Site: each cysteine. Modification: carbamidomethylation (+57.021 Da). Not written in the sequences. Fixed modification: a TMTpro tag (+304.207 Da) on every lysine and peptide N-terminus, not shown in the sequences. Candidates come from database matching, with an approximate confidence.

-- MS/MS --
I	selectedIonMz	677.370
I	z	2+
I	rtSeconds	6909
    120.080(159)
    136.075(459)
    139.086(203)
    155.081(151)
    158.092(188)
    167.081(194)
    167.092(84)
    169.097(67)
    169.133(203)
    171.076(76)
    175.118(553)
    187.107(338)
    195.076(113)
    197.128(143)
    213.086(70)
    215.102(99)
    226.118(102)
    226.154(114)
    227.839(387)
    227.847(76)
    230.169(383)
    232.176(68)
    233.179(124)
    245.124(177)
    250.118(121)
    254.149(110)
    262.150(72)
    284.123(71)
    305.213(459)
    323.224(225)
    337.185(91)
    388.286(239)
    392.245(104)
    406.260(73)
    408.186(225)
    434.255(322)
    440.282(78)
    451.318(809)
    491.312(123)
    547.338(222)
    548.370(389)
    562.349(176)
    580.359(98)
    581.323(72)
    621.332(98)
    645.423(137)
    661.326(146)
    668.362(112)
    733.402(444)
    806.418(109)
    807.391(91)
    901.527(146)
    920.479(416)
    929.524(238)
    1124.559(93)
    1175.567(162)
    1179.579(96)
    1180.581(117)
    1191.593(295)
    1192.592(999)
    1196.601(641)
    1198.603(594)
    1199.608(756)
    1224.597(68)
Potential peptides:
1) ELEGPVYSR, very high, 99%
Formula: C54[13C]7H97N13[15N]2O19; Bonds covered: 6 of 8; Species: Homo sapiens; Neutral mass: 1352.725 Da; Residues whose order the peaks leave open: E3-G4, P5-V6
Peak labels: 136.075 = imm(Y) | 158.092 = y1-NH3 | 175.118 = y1 | 245.124 = y2-NH3 | 254.149 = GPV internal | 262.150 = y2 | 284.123 = EGP internal | 305.213 = intact tag | 406.260 = a1 | 408.186 = y3-NH3 | 434.255 = b1 | 547.338 = b2 | 621.332 = y5 | 661.326 = y6-NH3 | 668.362 = precursor-H2O++ | 733.402 = b4 | 807.391 = y7 | 901.527 = a6 | 920.479 = y8 | 929.524 = b6

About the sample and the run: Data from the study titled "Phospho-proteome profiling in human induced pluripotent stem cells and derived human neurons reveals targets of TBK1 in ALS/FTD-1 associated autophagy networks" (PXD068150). Source organism: Homo sapiens. Digestion enzyme: trypsin. Fragmentation | HCD.